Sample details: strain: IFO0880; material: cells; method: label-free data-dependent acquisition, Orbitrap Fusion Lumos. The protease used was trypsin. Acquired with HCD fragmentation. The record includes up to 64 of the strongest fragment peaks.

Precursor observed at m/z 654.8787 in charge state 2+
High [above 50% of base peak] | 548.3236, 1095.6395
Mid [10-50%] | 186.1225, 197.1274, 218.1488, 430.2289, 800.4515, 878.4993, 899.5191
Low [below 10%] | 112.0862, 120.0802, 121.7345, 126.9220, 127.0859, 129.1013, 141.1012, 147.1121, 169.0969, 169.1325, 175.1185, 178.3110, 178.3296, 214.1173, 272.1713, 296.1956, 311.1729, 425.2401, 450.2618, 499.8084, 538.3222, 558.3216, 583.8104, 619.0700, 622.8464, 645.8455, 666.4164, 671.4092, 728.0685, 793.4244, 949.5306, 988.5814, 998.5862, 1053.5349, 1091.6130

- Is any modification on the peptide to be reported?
  Modifications to report: none.

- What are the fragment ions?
  y1 +K (147.1121); y2 +A (218.1488); y4 +PD (430.2289); y5 +K (558.3216); y6 +I (671.4092); y7 +E (800.4515); y8 +V (899.5191); y8(2+) (450.2618); y9 +V (998.5862); y10 +P (1095.6395); y10(2+) (548.3236); b2 +NV (214.1173); b3 +P (311.1729); b10 (1091.6130); y1-18 (129.1013); a2 (186.1225); VP-28 internal (169.1325); VP internal (197.1274); VPV internal (296.1956); PVVE internal (425.2401); PVVEI internal (538.3222); PVVEIK internal (666.4164)

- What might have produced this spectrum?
  NVPVVEIKPDAK (99%)

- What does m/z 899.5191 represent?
  The signal at m/z 899.5191 is annotated y8: the last 8 residues (VEIKPDAK), charge 1+.

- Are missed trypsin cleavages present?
  The peptide contains none.

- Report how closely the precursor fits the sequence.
  The theoretical m/z is 654.8797, which gives an error of -1.6 ppm.

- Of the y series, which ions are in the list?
  y1, y2, y4, y5, y6, y7, y8, y9 and y10.